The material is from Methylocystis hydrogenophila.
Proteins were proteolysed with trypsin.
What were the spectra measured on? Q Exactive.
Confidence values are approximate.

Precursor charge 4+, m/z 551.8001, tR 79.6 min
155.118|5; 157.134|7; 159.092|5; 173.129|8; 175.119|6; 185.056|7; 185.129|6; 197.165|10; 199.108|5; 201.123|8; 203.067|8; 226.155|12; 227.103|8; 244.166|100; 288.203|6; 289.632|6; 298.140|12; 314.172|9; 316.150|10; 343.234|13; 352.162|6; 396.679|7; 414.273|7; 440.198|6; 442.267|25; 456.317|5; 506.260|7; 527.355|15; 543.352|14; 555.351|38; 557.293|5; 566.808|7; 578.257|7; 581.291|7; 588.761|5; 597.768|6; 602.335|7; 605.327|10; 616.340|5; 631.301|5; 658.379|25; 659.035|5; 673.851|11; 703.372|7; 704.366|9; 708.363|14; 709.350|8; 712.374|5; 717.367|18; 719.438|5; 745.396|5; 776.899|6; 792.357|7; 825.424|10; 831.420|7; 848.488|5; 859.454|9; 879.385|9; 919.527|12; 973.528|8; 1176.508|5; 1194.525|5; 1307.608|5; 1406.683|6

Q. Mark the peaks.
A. 157.134 int(AL-CO); 173.129 int(SI-CO); 185.056 int(DS-H2O); 185.129 int(AL); 199.108 int(PE-CO); 201.123 int(SI); 203.067 int(DS); 226.155 y2-H2O; 227.103 int(PE); 244.166 y2; 298.140 int(DSI-H2O); 314.172 int(IEA); 316.150 int(DSI); 343.234 y3; 352.162 int(VDH); 414.273 a4; 442.267 b4; 456.317 y4; 527.355 a5; 543.352 y5; 555.351 b5; 566.808 b10 2+; 578.257 int(PEVDH); 605.327 y11 2+; 616.340 b11 2+; 658.379 y6; 673.851 b12 2+; 703.372 y13-H2O 2+; 708.363 b13-H2O 2+; 712.374 y13 2+; 717.367 b13 2+; 776.899 y14 2+; 825.424 y15 2+; 831.420 b15 2+; 973.528 y9

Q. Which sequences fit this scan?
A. KIEALPEVDHVDSIDSLVPK, probability 99%

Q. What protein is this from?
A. MMPL family transporter (F7D13_04900, A0ABX6EHJ1, Methylocystis rosea), residues 522 to 541.

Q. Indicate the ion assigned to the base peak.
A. The signal at m/z 244.166 is annotated y2: the last 2 residues (PK), charge 1+.